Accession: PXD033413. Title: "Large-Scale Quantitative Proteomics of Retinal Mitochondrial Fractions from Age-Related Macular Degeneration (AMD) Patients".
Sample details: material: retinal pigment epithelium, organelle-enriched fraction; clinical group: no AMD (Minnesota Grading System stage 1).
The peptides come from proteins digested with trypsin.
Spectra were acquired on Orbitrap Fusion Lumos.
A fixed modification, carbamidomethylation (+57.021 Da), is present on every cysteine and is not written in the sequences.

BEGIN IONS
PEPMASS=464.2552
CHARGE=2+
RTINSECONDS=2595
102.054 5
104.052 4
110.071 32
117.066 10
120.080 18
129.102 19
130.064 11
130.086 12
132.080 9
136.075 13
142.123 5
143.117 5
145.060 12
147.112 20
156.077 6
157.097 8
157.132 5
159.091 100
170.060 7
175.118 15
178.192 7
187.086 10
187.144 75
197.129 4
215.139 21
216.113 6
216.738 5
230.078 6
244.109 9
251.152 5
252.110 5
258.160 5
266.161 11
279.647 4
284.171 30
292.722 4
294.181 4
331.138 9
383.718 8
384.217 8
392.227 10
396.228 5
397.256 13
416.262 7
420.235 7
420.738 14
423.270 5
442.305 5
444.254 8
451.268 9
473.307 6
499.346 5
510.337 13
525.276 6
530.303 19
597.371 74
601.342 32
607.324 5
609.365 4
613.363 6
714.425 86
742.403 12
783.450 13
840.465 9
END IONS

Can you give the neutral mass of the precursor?
Taking the proton mass 1.00728 off the m/z and then multiplying by 2 gives 926.496 Da.

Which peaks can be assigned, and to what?
ion	m/z
y1	147.112
y2	284.171
y3	397.256
y4	510.337
y5	597.371
y6	783.450
y6++	392.227
y7	840.465
y7++	420.738
b2	145.060
b3	331.138
y1-H2O	129.102
y1-NH3	130.086
y2-H2O	266.161
y6-NH3++	383.718
a2	117.066
internal GW-CO	216.113
internal GW	244.109
internal SLLH	451.268
imm(H)	110.071
imm(W)	159.091

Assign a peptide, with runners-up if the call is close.
SGWSLLHK - near certain, 99%

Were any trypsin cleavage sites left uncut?
Zero.

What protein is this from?
Rabankyrin-5 (ANKFY1, Q9P2R3), residues 288 to 295.